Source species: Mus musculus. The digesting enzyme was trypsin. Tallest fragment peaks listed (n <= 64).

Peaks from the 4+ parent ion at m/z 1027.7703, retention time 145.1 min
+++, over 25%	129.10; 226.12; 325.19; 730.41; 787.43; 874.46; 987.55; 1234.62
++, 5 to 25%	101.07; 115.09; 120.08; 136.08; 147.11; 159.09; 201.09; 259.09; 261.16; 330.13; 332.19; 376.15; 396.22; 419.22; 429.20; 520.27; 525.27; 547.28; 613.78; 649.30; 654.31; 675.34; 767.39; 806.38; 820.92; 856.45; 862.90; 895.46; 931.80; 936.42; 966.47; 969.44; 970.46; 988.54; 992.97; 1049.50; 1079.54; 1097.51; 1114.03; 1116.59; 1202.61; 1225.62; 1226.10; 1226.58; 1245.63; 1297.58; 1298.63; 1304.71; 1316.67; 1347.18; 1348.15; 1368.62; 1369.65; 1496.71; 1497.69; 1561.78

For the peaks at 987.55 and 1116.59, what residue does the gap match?
They sit 129.04 apart, and that matches glutamate (E) (residue mass 129.04).

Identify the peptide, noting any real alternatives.
KAEAFQMYQEAAQLDM[Oxidation]LLEKLPQVAEEISGPLTSANK
Est. probability: 0.99

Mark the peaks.
101.07: imm(Q) | 120.08: imm(F) | 129.10: y1-18 | 136.08: imm(Y) | 147.11: y1 | 201.09: AE internal | 226.12: PQ internal | 259.09: EE internal | 261.16: y2 | 325.19: PQV internal | 330.13: AEE internal | 332.19: y3 | 376.15: LDM[Oxidation] internal | 396.22: PQVA internal | 419.22: y4 | 429.20: VAEE internal | 520.27: y5 | 525.27: PQVAE internal | 547.28: b5 | 613.78: b10^2+ | 649.30: b11^2+ | 654.31: PQVAEE internal | 675.34: b6 | 730.41: y7 | 787.43: y8 | 806.38: b7 | 820.92: y16^2+ | 856.45: y9-18 | 862.90: b15^2+ | 874.46: y9 | 936.42: b16^2+ | 969.44: b8 | 987.55: y10 | 992.97: b17^2+ | 1049.50: b18^2+ | 1097.51: b9 | 1114.03: b19^2+ | 1116.59: y11 | 1225.62: b21-18^2+ | 1226.10: b21-17^2+ | 1234.62: b21^2+ | 1245.63: y12 | 1297.58: b11 | 1316.67: y13 | 1347.18: b23^2+ | 1368.62: b12 | 1561.78: y29-17^2+